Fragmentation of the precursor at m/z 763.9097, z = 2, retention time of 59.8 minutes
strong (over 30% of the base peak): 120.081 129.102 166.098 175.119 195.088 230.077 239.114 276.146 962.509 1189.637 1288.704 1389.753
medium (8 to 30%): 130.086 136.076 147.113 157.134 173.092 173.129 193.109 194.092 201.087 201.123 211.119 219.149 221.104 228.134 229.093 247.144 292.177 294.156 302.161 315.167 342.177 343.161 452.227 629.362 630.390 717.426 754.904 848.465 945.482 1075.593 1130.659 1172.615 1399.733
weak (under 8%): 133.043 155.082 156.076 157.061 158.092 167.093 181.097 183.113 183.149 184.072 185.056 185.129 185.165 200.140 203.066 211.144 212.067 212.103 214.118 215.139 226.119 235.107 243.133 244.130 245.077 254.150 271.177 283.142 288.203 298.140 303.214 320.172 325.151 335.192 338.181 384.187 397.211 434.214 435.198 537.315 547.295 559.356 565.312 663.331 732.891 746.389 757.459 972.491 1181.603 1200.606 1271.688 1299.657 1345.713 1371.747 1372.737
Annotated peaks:
158.092	y1-NH3
173.129	int. TV-CO
175.119	y1
183.113	int. TV-H2O
200.140	int. NL-CO
201.123	int. TV
211.119	a2
214.118	int. VN
215.139	int. TL
221.104	b2-H2O
228.134	int. NL
239.114	b2
271.177	y2-NH3
288.203	y2
315.167	int. TVN
320.172	b3-H2O
338.181	b3
342.177	int. NLN
434.214	b4-H2O
435.198	b4-NH3
452.227	b4
537.315	a5
547.295	b5-H2O
559.356	y5
565.312	b5
630.390	y6
717.426	y7
754.904	parent-H2O++
848.465	y8
945.482	y9-NH3
962.509	y9
1075.593	y10
1172.615	y11-NH3
1189.637	y11
1271.688	y12-NH3
1288.704	y12
1371.747	y13-H2O
1372.737	y13-NH3
1389.753	y13
First choice: HTVNLNMSAGTLLR
Assignment confidence: 99%
Molecular formula: C64H111N21O20S; Explained intensity: 52%; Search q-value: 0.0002; Observed mass: 1525.805 Da; Order taken from the database: G10-L12

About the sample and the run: Organism(s): Treponema denticola ATCC 35405. Experimental condition: strain: ATCC 35405. The enzyme used for digestion was trypsin. Data were collected on Q Exactive.